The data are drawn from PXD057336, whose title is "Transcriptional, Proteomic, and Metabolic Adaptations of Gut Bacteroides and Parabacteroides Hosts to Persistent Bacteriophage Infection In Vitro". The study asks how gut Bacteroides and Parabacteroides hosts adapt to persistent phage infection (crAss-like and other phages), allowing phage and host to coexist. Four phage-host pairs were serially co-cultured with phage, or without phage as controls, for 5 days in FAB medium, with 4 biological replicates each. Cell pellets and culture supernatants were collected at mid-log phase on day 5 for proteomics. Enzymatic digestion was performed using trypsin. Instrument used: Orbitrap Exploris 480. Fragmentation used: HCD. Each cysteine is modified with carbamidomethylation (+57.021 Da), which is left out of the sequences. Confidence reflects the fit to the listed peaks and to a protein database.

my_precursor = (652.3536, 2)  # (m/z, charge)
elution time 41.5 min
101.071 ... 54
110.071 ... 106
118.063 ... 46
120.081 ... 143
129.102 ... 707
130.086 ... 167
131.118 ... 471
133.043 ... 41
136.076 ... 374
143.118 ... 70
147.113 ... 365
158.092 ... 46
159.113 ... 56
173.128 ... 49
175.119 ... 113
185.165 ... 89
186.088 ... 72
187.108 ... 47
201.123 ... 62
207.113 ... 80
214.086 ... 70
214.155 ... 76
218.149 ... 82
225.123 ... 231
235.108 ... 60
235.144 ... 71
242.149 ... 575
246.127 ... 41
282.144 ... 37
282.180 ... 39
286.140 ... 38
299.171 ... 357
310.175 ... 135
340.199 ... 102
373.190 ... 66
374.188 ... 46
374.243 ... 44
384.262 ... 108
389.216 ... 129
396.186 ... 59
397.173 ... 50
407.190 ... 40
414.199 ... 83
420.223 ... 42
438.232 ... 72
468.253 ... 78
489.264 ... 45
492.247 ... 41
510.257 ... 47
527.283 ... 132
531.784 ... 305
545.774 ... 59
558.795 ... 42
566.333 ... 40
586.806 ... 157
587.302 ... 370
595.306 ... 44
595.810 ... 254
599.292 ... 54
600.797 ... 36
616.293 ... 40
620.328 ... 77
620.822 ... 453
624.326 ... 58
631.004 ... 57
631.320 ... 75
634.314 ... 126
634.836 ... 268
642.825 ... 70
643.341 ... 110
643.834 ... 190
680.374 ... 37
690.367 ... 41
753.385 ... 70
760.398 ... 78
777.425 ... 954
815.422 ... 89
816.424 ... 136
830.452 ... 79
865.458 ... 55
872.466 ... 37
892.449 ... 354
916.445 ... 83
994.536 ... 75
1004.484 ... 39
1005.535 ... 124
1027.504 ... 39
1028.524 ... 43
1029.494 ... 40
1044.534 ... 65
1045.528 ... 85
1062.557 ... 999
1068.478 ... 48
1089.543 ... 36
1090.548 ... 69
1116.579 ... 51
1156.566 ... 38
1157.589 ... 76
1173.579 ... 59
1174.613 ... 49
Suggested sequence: LQGLDPNKQYK, confident
Formula: C58H94N16O18
Precursor mass error: -0.4 ppm
Fragment assignments:
immonium Q 101.071
y1-H2O 129.102
y1-NH3 130.086
immonium Y 136.076
y1 147.113
int(QG-CO) 158.092
int(QG) 186.088
a2 214.155
b2-NH3 225.123
b2 242.149
b3-NH3 282.144
int(GLD) 286.140
b3 299.171
y2 310.175
int(PNK) 340.199
y6++ 389.216
int(QGLD) 414.199
y3-H2O 420.223
y3 438.232
int(PNKQ) 468.253
b9-NH3++ 489.264
b5-NH3 510.257
b5 527.283
y9++ 531.784
y4 566.333
y10-H2O++ 586.806
y10-NH3++ 587.302
y10++ 595.810
b6 624.326
int(PNKQY) 631.320
prec-H2O++ 643.341
prec-NH3++ 643.834
y5 680.374
y6-NH3 760.398
y6 777.425
y7 892.449
b9 994.536
y8 1005.535
y9-H2O 1044.534
y9-NH3 1045.528
y9 1062.557
b10 1157.589
y10-NH3 1173.579